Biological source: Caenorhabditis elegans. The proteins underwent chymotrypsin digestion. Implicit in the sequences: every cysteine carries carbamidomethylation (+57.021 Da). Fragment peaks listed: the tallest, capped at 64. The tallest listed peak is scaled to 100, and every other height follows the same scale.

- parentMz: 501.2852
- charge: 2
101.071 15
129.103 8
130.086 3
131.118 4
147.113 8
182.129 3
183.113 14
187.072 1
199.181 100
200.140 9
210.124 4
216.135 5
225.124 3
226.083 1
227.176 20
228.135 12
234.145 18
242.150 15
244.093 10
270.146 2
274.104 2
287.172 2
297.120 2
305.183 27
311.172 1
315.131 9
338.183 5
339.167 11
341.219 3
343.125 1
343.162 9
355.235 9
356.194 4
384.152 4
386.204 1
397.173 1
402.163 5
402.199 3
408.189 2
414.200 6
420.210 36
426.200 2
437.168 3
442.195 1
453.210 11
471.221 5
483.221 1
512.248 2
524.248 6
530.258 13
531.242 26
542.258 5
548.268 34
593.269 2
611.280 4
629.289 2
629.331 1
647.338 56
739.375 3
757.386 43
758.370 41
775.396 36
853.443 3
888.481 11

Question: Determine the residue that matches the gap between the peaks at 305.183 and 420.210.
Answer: gap=115.027; residue=aspartate (D); residue mass=115.027

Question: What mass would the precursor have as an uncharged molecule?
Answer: Using (m/z − 1.00728) × 2, the mass is 1000.556 Da.

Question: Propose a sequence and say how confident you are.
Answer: LLQVQDASK
Confidence: 0.99
Close rivals: nothing close

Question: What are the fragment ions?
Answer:
a2	199.181
y6	647.338
y7-H2O	757.386
y7-NH3	758.370
y7	775.396
y4	420.210
y5	548.268
y3	305.183
y5-NH3	531.242
b2	227.176
y2	234.145
Q immonium	101.071
internal LQ	242.150
y5-H2O	530.258
internal QV	228.135
y8	888.481
internal QD	244.093
b3	355.235
internal QDA	315.131
internal QV-CO	200.140
internal VQD	343.162
y1-H2O	129.103
y1	147.113
internal VQDA	414.200
y2-H2O	216.135
internal QDAS	402.163
internal QVQD	471.221
internal QVQ	356.194
y1-NH3	130.086
y4-H2O	402.199
internal LQV	341.219
y3-H2O	287.172
internal DAS	274.104
y6-H2O	629.331
internal DA	187.072

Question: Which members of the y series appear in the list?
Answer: y1, y2, y3, y4, y5, y6, y7 and y8.

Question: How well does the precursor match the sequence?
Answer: Error +0.5 ppm vs. calculated m/z 501.2849.

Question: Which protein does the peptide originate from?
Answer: ADP/ATP translocase (Q17407), residues 39 to 47; the same sequence is also encoded elsewhere (other genes: 1).

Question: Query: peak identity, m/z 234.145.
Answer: m/z 234.145 is due to y2, that is, the last 2 residues (SK), charge 1+.